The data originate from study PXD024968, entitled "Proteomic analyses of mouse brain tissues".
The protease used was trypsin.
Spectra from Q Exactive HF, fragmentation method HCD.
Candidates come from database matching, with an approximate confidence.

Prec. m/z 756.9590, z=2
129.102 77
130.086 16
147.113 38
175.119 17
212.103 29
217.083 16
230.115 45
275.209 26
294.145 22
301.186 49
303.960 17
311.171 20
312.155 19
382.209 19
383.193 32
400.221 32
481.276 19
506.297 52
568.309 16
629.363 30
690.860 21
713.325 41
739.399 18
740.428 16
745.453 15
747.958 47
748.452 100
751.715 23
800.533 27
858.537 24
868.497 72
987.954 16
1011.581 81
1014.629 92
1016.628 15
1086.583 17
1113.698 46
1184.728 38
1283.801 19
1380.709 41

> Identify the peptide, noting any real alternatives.
QTVAVGVIKNVEKK, probability 99%

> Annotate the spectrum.
129.102 is y1-H2O | 130.086 is y1-NH3 | 147.113 is y1 | 212.103 is b2-H2O | 230.115 is b2 | 275.209 is y2 | 301.186 is a3 | 311.171 is b3-H2O | 312.155 is b3-NH3 | 382.209 is b4-H2O | 383.193 is b4-NH3 | 400.221 is b4 | 481.276 is b5-H2O | 745.453 is y6 | 747.958 is precursor-H2O++ | 748.452 is precursor-NH3++ | 858.537 is y7 | 1014.629 is y9 | 1113.698 is y10 | 1184.728 is y11 | 1283.801 is y12

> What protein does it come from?
Elongation factor 1-alpha 2 (Eef1a2, P62631), residues 431 to 444.

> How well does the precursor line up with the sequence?
Theoretical m/z = 756.9590, thus error = -0.1 ppm.